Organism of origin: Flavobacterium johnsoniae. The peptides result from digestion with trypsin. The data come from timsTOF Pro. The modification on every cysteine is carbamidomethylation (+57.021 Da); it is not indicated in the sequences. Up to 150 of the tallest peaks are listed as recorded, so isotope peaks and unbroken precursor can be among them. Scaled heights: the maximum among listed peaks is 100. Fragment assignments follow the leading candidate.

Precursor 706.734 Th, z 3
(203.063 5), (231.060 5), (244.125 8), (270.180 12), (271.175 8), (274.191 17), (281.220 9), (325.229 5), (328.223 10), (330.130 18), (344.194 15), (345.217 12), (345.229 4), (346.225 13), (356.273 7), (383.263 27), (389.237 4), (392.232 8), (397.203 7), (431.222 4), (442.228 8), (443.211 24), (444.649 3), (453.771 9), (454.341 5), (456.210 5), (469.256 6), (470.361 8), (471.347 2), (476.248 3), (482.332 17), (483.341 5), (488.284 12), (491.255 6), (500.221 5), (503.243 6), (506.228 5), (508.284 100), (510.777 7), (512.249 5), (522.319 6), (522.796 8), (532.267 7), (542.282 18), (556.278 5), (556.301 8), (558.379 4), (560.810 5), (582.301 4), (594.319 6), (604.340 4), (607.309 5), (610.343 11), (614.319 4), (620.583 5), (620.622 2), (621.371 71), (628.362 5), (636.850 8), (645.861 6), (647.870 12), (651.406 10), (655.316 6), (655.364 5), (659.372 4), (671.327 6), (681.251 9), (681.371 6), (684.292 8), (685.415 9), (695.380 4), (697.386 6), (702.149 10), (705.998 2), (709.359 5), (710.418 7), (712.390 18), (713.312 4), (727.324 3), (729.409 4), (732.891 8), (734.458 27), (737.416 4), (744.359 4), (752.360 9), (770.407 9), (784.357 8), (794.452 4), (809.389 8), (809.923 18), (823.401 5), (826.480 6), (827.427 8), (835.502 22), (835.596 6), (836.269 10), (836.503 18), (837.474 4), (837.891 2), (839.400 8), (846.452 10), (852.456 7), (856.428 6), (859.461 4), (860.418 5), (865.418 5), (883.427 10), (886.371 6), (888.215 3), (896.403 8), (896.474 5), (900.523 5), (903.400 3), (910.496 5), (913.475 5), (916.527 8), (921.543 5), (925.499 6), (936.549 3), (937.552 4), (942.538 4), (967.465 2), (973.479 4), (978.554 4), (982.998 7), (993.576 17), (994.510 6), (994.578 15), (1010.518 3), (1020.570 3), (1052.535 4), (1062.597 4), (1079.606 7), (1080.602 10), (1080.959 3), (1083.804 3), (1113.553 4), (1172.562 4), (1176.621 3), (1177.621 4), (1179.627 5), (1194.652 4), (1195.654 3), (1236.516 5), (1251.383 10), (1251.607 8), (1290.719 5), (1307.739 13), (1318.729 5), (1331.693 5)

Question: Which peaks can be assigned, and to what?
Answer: 508.28 (y4), 621.37 (y5), 734.46 (y6), 383.26 (b4), 443.21 (internal LVDD), 835.50 (y7), 330.13 (internal VDD), 836.50 (y7 13C), 712.39 (b7), 809.92 (y15-H2O++), 274.19 (y2), 993.58 (y9), 482.33 (b5), 994.58 (y9 13C), 1307.74 (y12), 270.18 (b3), 488.28 (y9-H2O++), 328.22 (internal TLI), 1080.60 (y10), 442.23 (internal DVLN), 491.26 (y4-NH3), 645.86 (y12-NH3++), 454.34 (a5), 1290.72 (y12-NH3), 695.38 (y13-NH3++), 1062.60 (y10-H2O), 345.23 (y3), 604.34 (y5-NH3), 859.46 (y16-H2O++), 1177.62 (y11-NH3), 1194.65 (y11), 1176.62 (y11-H2O), 1195.65 (y11 13C), 936.55 (y8), 1020.57 (b10-H2O)

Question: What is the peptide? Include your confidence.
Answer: GLVLVDDVLNSGTTLIYAVR
Probability correct: 99%

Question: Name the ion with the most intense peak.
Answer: m/z 508.284 is assigned as y4, that is, the last 4 residues (YAVR), charge 1+.

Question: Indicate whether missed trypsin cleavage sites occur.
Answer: It has none.